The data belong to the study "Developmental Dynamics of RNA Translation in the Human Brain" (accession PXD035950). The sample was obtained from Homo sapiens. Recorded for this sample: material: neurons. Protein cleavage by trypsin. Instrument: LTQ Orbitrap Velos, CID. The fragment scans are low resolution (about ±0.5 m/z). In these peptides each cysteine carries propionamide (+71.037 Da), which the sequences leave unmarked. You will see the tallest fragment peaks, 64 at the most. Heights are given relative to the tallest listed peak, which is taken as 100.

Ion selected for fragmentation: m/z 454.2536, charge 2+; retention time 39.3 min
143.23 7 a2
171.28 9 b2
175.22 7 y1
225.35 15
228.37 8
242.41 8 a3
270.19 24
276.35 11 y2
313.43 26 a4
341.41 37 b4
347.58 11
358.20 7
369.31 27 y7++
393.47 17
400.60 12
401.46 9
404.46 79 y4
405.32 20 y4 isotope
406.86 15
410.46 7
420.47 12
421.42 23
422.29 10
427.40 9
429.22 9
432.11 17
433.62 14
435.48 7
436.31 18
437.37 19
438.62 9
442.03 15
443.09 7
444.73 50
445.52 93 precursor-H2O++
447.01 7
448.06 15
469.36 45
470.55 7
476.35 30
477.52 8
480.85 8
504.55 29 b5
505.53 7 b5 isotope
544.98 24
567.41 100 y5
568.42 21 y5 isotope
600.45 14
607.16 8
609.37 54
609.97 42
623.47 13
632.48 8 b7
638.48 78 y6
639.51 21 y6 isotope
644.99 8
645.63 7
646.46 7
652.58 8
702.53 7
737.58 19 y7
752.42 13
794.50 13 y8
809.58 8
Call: LGVAYGATR
Estimated confidence: 0.99
Modifications: none | Formula: C40H66N12O12 | Matched intensity: 48% | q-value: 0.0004 | Source protein: ATP synthase F(0) complex subunit e, mitochondrial (ATP5ME, P56385) | Precursor neutral mass: 906.493 Da | Peptide ends: one end was not made by the enzyme | Order not fixed by the main ion series: G6-A7